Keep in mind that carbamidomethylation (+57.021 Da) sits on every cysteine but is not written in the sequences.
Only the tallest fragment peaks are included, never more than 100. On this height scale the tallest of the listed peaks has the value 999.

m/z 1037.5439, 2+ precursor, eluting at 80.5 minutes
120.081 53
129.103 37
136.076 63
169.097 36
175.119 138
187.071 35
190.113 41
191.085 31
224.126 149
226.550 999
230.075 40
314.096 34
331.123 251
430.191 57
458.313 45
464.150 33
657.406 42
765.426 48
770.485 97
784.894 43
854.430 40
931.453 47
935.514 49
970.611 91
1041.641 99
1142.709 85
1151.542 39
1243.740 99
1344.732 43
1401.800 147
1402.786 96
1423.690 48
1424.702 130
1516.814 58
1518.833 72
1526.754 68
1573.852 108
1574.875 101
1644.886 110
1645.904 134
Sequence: TNDVAGDGTTTATVLAQALVR
Match probability: 99%
Modifications: none
Molecular formula: C86H148N26O33
Calculated monoisotopic mass: 2073.0702 Da
Precursor error: +1.5 ppm
Explained intensity: 38%
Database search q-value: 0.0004
Neutral mass: 2073.073 Da
Peak annotations:
175.119 → y1
230.075 → internal GDG
314.096 → b3-NH3
331.123 → b3
430.191 → b4
458.313 → y4
657.406 → y6
770.485 → y7
970.611 → y9
1041.641 → y10
1142.709 → y11
1243.740 → y12
1401.800 → y14
1516.814 → y15
1573.852 → y16
1644.886 → y17

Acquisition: Sample conditions: material: tomb wall material. Digestion: trypsin. Data were collected on Orbitrap Exploris 480.